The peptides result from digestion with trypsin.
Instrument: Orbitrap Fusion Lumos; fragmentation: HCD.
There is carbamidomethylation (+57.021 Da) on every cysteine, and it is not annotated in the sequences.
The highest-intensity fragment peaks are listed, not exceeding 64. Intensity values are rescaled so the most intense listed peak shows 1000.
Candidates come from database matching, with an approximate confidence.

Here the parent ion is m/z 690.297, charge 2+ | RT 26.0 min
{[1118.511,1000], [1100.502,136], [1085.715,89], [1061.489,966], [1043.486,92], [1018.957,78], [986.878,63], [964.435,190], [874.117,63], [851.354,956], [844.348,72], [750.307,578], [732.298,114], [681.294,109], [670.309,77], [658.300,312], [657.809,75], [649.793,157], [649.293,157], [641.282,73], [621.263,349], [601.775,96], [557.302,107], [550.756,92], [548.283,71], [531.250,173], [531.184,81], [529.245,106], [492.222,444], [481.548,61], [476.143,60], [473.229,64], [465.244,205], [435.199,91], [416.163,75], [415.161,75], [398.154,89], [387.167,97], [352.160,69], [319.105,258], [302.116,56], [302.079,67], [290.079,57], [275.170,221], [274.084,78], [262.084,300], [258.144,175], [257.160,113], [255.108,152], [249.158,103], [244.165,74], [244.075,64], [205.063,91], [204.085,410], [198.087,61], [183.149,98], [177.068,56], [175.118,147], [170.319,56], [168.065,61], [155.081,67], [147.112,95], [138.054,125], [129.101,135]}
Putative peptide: GGM(ox)GPLTEEGCQK
ID confidence: 99%
Other possibilities: -
Modified residues: oxidation on M3 | Calculated monoisotopic mass: 1378.5857 Da | Observed mass: 1378.579 Da | Order not fixed by the main ion series: G1-M3
Labelled peaks: 147.112 [y(1)]; 275.170 [y(2)]; 435.199 [y(3)]; 492.222 [y(4)]; 621.263 [y(5)]; 750.307 [y(6)]; 851.354 [y(7)]; 964.435 [y(8)]; 1061.489 [y(9)]; 531.250 [y(9)^2+]; 1118.511 [y(10)]; 262.084 [b(3)]; 319.105 [b(4)]; 529.245 [b(6)]; 129.101 [y(1)-H2O]; 257.160 [y(2)-H2O]; 258.144 [y(2)-NH3]; 732.298 [y(6)-H2O]; 1043.486 [y(9)-H2O]; 1100.502 [y(10)-H2O]; 550.756 [y(10)-H2O^2+]; 198.087 [b(3)-CH4SO]; 244.075 [b(3)-H2O]; 255.108 [b(4)-CH4SO]; 352.160 [b(5)-CH4SO]; 465.244 [b(6)-CH4SO]; 658.300 [p-CH4SO^2+]; 681.294 [p-H2O^2+]; 155.081 [int(GP)]; 177.068 [int(GM(ox)-CO)]; 205.063 [int(GM(ox))]; 302.116 [int(M(ox)GP)]; 476.143 [int(EEGC)]